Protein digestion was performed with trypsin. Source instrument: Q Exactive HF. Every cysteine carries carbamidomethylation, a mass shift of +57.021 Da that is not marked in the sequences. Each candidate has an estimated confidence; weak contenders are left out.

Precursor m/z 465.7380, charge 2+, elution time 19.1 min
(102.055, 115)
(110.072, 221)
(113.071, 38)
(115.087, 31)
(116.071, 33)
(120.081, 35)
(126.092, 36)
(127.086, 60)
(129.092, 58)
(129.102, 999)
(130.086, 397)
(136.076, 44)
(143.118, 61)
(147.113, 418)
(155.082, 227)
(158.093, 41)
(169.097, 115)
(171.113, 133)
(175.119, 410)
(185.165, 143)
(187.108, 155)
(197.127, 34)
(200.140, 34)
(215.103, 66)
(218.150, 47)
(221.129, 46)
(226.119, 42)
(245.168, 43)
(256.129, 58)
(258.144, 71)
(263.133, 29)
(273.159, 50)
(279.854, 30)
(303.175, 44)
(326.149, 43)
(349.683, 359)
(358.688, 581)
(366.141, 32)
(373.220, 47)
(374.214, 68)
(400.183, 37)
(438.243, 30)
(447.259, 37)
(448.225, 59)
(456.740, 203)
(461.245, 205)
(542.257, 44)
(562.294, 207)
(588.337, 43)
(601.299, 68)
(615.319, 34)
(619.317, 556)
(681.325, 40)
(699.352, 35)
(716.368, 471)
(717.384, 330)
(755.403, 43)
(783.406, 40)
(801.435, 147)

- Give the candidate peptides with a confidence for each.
  VDPGTSAQR [99%]

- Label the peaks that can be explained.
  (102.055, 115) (none)
(110.072, 221) (none)
(113.071, 38) (none)
(115.087, 31) (none)
(116.071, 33) (none)
(120.081, 35) (none)
(126.092, 36) (none)
(127.086, 60) (int. PG-CO)
(129.092, 58) (none)
(129.102, 999) (none)
(130.086, 397) (none)
(136.076, 44) (none)
(143.118, 61) (none)
(147.113, 418) (none)
(155.082, 227) (int. PG)
(158.093, 41) (y1-NH3+)
(169.097, 115) (none)
(171.113, 133) (none)
(175.119, 410) (y1+)
(185.165, 143) (none)
(187.108, 155) (a2+)
(197.127, 34) (none)
(200.140, 34) (none)
(215.103, 66) (b2+)
(218.150, 47) (none)
(221.129, 46) (none)
(226.119, 42) (none)
(245.168, 43) (none)
(256.129, 58) (int. PGT)
(258.144, 71) (none)
(263.133, 29) (none)
(273.159, 50) (none)
(279.854, 30) (none)
(303.175, 44) (y2+)
(326.149, 43) (none)
(349.683, 359) (y7-H2O++)
(358.688, 581) (y7++)
(366.141, 32) (none)
(373.220, 47) (none)
(374.214, 68) (y3+)
(400.183, 37) (none)
(438.243, 30) (none)
(447.259, 37) (none)
(448.225, 59) (none)
(456.740, 203) (none)
(461.245, 205) (y4+)
(542.257, 44) (int. PGTSAQ)
(562.294, 207) (y5+)
(588.337, 43) (none)
(601.299, 68) (y6-H2O+)
(615.319, 34) (none)
(619.317, 556) (y6+)
(681.325, 40) (none)
(699.352, 35) (y7-NH3+)
(716.368, 471) (y7+)
(717.384, 330) (none)
(755.403, 43) (none)
(783.406, 40) (none)
(801.435, 147) (none)

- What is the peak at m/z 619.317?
  m/z 619.317 is y6+: the last 6 residues (GTSAQR), charge 1+.

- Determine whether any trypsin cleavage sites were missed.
  Zero missed sites.